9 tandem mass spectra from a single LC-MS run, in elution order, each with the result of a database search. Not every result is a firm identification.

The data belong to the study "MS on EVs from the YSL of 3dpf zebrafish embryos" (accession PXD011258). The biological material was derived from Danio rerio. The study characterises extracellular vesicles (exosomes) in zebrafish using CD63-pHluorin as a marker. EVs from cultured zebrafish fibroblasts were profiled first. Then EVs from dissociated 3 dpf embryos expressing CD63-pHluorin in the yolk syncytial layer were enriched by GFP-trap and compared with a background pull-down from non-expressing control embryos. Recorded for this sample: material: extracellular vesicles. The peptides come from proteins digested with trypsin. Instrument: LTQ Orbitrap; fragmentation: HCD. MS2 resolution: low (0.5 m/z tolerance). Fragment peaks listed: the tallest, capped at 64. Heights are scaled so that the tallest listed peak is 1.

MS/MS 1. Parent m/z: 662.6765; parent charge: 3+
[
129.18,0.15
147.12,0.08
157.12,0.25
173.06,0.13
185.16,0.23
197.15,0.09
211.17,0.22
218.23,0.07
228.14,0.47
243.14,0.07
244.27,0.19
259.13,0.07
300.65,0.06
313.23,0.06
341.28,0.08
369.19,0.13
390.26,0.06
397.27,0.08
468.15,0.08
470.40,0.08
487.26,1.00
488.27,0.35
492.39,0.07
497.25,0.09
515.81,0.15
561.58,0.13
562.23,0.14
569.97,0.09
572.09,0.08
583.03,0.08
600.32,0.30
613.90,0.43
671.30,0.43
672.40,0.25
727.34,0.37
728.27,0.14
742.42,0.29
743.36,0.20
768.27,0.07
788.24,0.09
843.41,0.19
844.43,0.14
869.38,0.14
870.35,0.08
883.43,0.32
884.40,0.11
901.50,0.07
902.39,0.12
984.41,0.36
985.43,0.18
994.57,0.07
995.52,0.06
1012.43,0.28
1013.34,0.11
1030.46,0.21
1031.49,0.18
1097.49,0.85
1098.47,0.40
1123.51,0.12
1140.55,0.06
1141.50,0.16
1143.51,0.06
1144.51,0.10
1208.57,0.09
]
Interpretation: ATNS[Formyl]EKEIELTAALPSQR, probability 80% / anything else, probability 20%
Ion assignments: y(3) 390.26, y(4) 487.26, y(4) 2+ 244.27, y(5) 600.32, y(5) 2+ 300.65, y(6) 671.30, y(7) 742.42, y(8) 843.41, b(2) 173.06, b(7) 788.24, b(8) 901.50, b(9) 1030.46, b(9) 2+ 515.81, b(10) 1143.51, y(1)-H2O 157.12, b(8)-H2O 883.43, b(9)-H2O 1012.43, b(11)-H2O 2+ 613.90, a(3) 259.13, y(4) isotope 488.27, y(6) isotope 672.40, b(9)-H2O isotope 1013.34

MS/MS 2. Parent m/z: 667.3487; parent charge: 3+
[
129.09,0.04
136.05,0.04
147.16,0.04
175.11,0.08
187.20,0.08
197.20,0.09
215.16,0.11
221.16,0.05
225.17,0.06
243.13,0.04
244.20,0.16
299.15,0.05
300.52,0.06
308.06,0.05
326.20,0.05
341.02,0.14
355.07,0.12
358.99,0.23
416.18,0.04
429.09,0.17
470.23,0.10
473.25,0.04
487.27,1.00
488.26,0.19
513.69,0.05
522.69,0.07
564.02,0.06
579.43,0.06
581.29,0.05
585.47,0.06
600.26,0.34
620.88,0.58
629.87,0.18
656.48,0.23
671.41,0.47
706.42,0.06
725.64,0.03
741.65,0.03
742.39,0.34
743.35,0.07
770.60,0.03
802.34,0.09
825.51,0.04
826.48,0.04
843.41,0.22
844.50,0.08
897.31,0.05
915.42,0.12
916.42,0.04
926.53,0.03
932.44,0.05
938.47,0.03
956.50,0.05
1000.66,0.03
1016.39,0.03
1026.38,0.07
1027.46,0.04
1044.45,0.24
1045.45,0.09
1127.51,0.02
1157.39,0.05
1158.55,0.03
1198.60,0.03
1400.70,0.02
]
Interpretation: [Acetyl]-ATNSEKEIELTAALPSQR, probability 80% / anything else, probability 20%
Ion assignments: y(1) 175.11, y(4) 487.27, y(4) 2+ 244.20, y(5) 600.26, y(6) 671.41, y(7) 742.39, y(8) 843.41, y(9) 956.50, y(11) 1198.60, b(2) 215.16, b(4) 416.18, b(7) 802.34, b(8) 915.42, b(9) 1044.45, b(9) 2+ 522.69, b(10) 2+ 579.43, b(13) 1400.70, y(8)-H2O 825.51, y(8)-NH3 826.48, b(2)-H2O 197.20, b(9)-H2O 2+ 513.69, b(11)-H2O 2+ 620.88, b(12)-H2O 2+ 656.48, b(11) 2+ or y(17) 3+ 629.87, y(4) isotope 488.26, y(7) isotope 743.35, y(8) isotope 844.50, b(8) isotope 916.42, b(9) isotope 1045.45

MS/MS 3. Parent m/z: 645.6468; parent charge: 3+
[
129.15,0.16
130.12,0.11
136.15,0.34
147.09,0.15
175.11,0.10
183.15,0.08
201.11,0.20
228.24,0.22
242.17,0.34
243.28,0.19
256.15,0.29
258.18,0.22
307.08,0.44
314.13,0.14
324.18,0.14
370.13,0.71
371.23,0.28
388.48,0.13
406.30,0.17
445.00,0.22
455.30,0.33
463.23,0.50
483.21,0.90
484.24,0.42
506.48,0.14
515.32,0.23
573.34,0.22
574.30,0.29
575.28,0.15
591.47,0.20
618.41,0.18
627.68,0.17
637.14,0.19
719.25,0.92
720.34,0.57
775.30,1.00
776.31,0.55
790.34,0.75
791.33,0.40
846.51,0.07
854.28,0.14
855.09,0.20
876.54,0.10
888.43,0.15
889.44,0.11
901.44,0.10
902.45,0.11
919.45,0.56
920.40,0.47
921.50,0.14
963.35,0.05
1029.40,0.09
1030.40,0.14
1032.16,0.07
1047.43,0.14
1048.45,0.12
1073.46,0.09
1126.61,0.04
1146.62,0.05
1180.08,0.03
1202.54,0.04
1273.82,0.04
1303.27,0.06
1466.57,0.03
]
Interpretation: [Delta:H(2)C(2)]-TQNIYELQEAGAQGVC[Carbamidomethyl]K, probability 85% / anything else, probability 15%
Matched intensity: 60%
Protein match: Vitellogenin 2 (vtg2, Q1MTC4)
Protein positions: 147-163
Taxon: Danio rerio
Ion assignments: y(1) 147.09, y(2) 307.08, y(3) 406.30, y(4) 463.23, y(7) 719.25, y(8) 790.34, y(9) 919.45, y(10) 1047.43, b(2) 256.15, b(3) 370.13, b(4) 483.21, b(4) 2+ 242.17, b(6) 775.30, b(7) 888.43, b(9) 2+ 573.34, y(5)-NH3 574.30, y(10)-H2O 1029.40, y(10)-NH3 1030.40, y(10)-H2O 2+ 515.32, imm. Y 136.15, y(5)-NH3 isotope 575.28, b(6) isotope 776.31, y(8) isotope 791.33, b(7) isotope 889.44

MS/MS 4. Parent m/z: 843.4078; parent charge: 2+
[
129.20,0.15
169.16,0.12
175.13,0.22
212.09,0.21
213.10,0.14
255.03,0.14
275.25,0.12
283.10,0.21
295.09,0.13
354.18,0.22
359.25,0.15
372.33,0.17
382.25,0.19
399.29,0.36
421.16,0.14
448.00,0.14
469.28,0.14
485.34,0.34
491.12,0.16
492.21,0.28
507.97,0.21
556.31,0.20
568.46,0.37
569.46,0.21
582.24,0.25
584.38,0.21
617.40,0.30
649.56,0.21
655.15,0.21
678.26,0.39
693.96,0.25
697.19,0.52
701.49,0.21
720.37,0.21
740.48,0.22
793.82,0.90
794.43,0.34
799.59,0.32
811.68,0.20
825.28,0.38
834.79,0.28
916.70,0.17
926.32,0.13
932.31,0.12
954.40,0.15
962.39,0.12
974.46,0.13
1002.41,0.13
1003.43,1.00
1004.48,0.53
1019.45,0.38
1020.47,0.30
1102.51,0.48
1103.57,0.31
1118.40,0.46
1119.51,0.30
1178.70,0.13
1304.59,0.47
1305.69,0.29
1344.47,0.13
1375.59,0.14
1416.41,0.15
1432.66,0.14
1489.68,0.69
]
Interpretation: VPGGAWVGYQYP[Oxidation]GYR, probability 55% / VPGGAW[Oxidation]VGYQYPGYR, probability 5% / anything else, probability 40%
Positional isomers that this scan does not fully resolve.
Ion assignments, taking the likeliest candidate: y(1) 175.13, y(6) 799.59, y(7) 962.39, y(8) 1019.45, y(9) 1118.40, y(10) 1304.59, y(11) 1375.59, y(12) 1432.66, y(13) 1489.68, y(14) 2+ 793.82, b(5) 382.25, b(6) 568.46, b(11) 1178.70, y(8)-NH3 1002.41, a(2) 169.16, a(4) 283.10, a(5) 354.18, y(8) isotope 1020.47, y(9) isotope 1119.51, y(10) isotope 1305.69

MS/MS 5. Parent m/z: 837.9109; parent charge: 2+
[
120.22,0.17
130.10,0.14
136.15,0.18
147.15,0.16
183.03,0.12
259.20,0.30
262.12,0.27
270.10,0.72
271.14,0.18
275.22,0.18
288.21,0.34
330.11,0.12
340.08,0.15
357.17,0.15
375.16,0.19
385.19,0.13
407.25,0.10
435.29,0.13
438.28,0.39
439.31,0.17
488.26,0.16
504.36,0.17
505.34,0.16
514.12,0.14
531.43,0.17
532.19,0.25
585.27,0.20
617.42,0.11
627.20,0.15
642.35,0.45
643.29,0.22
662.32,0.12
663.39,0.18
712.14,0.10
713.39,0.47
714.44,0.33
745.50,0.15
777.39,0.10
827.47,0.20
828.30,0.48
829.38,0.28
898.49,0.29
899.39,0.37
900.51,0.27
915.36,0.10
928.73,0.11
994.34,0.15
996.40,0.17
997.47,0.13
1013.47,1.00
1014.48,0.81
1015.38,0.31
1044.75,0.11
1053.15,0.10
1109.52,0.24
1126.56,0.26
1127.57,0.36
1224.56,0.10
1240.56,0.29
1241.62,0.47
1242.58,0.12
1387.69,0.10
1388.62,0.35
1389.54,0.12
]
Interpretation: SSIFNLNAN[Deamidated]AGFYQK, probability 80% / SSIFNLN[Deamidated]ANAGFYQK, probability 20%
Positional isomers that this scan does not fully resolve.
Protein match: Apolipoprotein Bb, tandem duplicate 1 isoform X1 (apobb.1, A0A8M2B7H0)
Protein positions: 3002-3016
Taxon: Danio rerio
Ion assignments, taking the likeliest candidate: y(1) 147.15, y(2) 275.22, y(3) 438.28, y(4) 585.27, y(5) 642.35, y(6) 713.39, y(7) 828.30, y(8) 899.39, y(9) 1013.47, y(10) 1126.56, y(11) 1240.56, y(12) 1387.69, b(3) 288.21, b(4) 435.29, b(6) 662.32, y(1)-NH3 130.10, y(10)-NH3 1109.52, b(3)-H2O 270.10, b(5)-NH3 532.19, a(4) 407.25, imm. F 120.22, imm. Y 136.15, y(5) isotope 643.29, y(7) isotope 829.38, y(8) isotope 900.51, y(9) isotope 1014.48

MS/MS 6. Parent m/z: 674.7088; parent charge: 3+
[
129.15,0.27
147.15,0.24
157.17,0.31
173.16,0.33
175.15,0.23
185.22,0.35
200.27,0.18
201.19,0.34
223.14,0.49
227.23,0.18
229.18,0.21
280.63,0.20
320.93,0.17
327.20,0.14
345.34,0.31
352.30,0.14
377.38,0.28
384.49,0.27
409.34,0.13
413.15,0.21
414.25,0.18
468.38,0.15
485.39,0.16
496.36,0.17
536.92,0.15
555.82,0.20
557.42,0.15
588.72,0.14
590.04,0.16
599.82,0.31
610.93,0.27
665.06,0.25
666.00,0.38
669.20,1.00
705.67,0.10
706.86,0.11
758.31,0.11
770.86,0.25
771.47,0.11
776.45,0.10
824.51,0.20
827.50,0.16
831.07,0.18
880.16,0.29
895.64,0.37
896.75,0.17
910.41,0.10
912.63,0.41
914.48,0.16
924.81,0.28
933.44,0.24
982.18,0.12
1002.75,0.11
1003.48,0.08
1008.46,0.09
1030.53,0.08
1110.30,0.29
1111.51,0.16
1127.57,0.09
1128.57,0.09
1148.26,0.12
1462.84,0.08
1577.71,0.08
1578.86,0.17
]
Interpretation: [Acetyl]-RGLISALAAPVLEEDRNR, probability 75% / anything else, probability 25%
Ion assignments: y(1) 175.15, y(3) 2+ 223.14, y(4) 2+ 280.63, y(5) 2+ 345.34, y(8) 1030.53, y(9) 1127.57, y(10) 2+ 599.82, y(13) 3+ 485.39, y(14) 2+ 770.86, y(15) 2+ 827.50, y(16) 3+ 590.04, y(17) 2+ 912.63, b(3) 2+ 185.22, b(6) 2+ 320.93, b(7) 2+ 377.38, b(8) 824.51, b(8) 2+ 413.15, b(9) 895.64, b(14) 1462.84, b(15) 1577.71, b(17) 2+ 924.81, y(1)-H2O 157.17, y(7)-NH3 914.48, b(9) isotope 896.75

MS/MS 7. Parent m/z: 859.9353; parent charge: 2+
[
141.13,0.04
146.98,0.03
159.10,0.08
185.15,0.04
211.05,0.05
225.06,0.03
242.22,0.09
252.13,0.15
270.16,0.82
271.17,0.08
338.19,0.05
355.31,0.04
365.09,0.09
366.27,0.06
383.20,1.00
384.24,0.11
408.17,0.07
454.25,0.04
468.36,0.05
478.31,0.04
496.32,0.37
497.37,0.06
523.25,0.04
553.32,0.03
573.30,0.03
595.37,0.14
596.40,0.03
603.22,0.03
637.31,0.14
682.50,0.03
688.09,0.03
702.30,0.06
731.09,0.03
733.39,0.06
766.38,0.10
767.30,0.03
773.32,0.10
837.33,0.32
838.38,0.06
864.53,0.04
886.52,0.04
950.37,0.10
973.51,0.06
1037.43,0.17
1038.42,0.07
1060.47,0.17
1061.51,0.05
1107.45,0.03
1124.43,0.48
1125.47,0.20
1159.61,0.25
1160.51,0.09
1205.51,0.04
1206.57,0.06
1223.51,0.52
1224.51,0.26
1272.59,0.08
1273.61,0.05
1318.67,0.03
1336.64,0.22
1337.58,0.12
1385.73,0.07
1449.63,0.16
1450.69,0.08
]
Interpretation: [Acetyl]-VQLIVSSIAENDNM[Oxidation]K, probability 85% / anything else, probability 15%
Matched intensity: 79%
Ion assignments: y(1) 146.98, y(3) 408.17, y(4) 523.25, y(5) 637.31, y(6) 766.38, y(7) 837.33, y(8) 950.37, y(9) 1037.43, y(10) 1124.43, y(11) 1223.51, y(12) 1336.64, y(13) 1449.63, b(2) 270.16, b(3) 383.20, b(4) 496.32, b(5) 595.37, b(6) 682.50, y(10)-NH3 1107.45, y(11)-H2O 1205.51, y(11)-NH3 1206.57, y(11)-H2O 2+ 603.22, y(12)-H2O 1318.67, b(2)-H2O 252.13, b(3)-H2O 365.09, b(4)-H2O 478.31, b(8)-H2O 864.53, a(2) 242.22, a(3) 355.31, a(4) 468.36, b(3) isotope 384.24, b(4) isotope 497.37, b(5) isotope 596.40, y(6) isotope 767.30, y(7) isotope 838.38, y(9) isotope 1038.42, y(10) isotope 1125.47, y(11) isotope 1224.51, y(12) isotope 1337.58, y(13) isotope 1450.69

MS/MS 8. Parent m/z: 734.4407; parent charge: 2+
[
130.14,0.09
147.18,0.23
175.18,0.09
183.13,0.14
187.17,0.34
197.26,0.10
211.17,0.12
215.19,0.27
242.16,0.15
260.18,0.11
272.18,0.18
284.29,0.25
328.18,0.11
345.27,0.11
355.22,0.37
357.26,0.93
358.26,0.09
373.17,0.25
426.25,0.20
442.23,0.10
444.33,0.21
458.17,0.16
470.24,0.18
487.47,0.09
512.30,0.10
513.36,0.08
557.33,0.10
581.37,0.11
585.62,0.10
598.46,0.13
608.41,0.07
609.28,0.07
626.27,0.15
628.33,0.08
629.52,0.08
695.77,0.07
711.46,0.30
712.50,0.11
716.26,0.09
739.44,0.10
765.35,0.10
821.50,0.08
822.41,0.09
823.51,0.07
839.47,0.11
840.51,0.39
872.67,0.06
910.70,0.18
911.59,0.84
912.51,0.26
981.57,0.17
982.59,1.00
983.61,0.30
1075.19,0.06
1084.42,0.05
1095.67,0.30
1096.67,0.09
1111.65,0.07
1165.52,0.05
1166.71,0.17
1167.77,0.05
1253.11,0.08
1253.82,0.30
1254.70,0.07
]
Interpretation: LTSALAAQ[Deamidated]LQIPIK, probability 90%
Matched intensity: 73%
Ion assignments: y(1) 147.18, y(2) 260.18, y(3) 357.26, y(4) 470.24, y(5) 598.46, y(6) 711.46, y(7) 840.51, y(8) 911.59, y(9) 982.59, y(10) 1095.67, y(11) 1166.71, y(12) 1253.82, b(2) 215.19, b(4) 373.17, b(6) 557.33, b(7) 628.33, b(11) 1111.65, y(1)-NH3 130.14, y(2)-H2O 242.16, y(5)-NH3 581.37, b(2)-H2O 197.26, b(3)-H2O 284.29, b(4)-H2O 355.22, b(8)-H2O 739.44, b(10)-NH3 981.57, a(2) 187.17, a(4) 345.27, y(3) isotope 358.26, y(6) isotope 712.50, y(8) isotope 912.51, y(9) isotope 983.61, y(10) isotope 1096.67, y(11) isotope 1167.77, y(12) isotope 1254.70

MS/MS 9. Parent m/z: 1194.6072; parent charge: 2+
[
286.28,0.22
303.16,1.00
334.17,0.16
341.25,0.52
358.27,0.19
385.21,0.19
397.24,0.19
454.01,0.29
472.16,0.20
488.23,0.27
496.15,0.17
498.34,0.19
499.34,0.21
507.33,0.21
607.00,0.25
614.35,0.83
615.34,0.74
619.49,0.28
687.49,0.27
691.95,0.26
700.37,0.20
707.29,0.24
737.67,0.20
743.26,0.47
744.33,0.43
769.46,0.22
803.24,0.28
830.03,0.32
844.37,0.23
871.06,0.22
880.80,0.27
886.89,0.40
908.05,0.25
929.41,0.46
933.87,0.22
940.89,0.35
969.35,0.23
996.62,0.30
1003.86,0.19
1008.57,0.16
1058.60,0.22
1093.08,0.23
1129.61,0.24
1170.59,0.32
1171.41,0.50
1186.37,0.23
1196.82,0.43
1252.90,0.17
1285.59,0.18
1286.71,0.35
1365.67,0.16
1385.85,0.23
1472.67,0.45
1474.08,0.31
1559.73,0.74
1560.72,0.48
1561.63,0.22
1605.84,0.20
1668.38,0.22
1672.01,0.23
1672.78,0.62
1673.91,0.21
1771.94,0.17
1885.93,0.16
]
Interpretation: FGQNGLVISSVDIQ[Deamidated]SVEPVDQR, probability 98%
Matched intensity: 35%
Protein match: Major vault protein (mvp, Q6P3L0)
Protein positions: 632-653
Taxon: Danio rerio
Ion assignments: y(2) 303.16, y(5) 614.35, y(6) 743.26, y(8) 929.41, y(9) 1058.60, y(10) 1171.41, y(11) 1286.71, y(13) 1472.67, y(14) 1559.73, y(15) 1672.78, y(16) 1771.94, y(16) 2+ 886.89, y(14) isotope 1560.72, y(15) isotope 1673.91